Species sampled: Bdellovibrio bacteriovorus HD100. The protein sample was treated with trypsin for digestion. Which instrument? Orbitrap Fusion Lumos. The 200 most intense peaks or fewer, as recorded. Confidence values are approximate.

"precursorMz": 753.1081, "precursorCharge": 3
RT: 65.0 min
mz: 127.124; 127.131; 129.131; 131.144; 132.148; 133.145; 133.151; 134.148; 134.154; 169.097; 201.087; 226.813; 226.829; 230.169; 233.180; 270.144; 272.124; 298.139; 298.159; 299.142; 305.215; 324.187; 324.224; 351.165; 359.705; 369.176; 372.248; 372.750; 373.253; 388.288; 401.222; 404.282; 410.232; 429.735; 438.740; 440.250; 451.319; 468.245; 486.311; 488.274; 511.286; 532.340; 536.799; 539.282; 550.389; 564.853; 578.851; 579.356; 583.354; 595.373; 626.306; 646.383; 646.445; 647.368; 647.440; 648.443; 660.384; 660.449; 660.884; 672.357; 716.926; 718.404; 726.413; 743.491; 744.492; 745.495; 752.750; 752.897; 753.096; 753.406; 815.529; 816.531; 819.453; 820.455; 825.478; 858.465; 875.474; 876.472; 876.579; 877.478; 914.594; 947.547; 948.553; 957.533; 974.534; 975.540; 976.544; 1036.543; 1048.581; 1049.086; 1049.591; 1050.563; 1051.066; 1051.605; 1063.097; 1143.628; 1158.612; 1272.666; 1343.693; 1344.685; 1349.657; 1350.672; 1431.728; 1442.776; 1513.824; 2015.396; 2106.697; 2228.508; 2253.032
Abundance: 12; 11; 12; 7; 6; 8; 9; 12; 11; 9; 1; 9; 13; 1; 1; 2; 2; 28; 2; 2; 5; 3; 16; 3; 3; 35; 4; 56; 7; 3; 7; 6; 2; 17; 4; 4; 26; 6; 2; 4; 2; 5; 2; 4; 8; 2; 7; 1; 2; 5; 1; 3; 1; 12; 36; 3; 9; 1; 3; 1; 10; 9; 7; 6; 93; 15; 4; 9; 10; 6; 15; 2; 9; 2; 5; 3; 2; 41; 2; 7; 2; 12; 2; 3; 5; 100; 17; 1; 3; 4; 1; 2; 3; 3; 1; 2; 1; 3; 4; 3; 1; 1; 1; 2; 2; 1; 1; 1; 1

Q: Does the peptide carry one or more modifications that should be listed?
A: Yes, it bears a TMTpro tag on the N-terminus and a TMTpro tag on K17.

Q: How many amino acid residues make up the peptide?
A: 17 amino acid residues.

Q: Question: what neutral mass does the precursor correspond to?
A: Using (m/z − 1.00728) × 3, the mass is 2256.302 Da.

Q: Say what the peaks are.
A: reporter ion 127.124, reporter ion 127.131, reporter ion 129.131, reporter ion 131.144, reporter ion 132.148, reporter ion 133.145, reporter ion 133.151, reporter ion 134.148, reporter ion 134.154, int(PA) 169.097, int(AE) 201.087, int(AEA) 272.124, int(PAE) 298.139, int(PAE) isotope 299.142, cleaved tag 305.215, y3++ 324.224, int(PAEA) 369.176, y4++ 372.750, y4++ isotope 373.253, b1 404.282, y1 451.319, int(PAEAV) 468.245, b2 532.340, int(PAEAVA) 539.282, y2 550.389, b3 647.368, y3 647.440, y3 isotope 648.443, b4 718.404, y4 744.492, y4 isotope 745.495, y5 815.529, y5 isotope 816.531, b5 819.453, b5 isotope 820.455, b6-H2O 858.465, b6 876.472, b6 isotope 877.478, y6 914.594, a7 947.547, a7 isotope 948.553, b7-H2O 957.533, b7 975.540, b7 isotope 976.544, b9 1143.628, b10 1272.666, b12 1442.776, b13 1513.824

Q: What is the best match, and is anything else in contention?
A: [TMTpro]-VQDATGVPAEAVAPPVK[TMTpro] (99%)

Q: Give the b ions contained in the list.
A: b1, b2, b3, b4, b5, b6, b7, b9, b10, b12 and b13.

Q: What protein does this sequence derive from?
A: Uncharacterized protein (Bd0454, Q6MQL1), residues 39 to 55.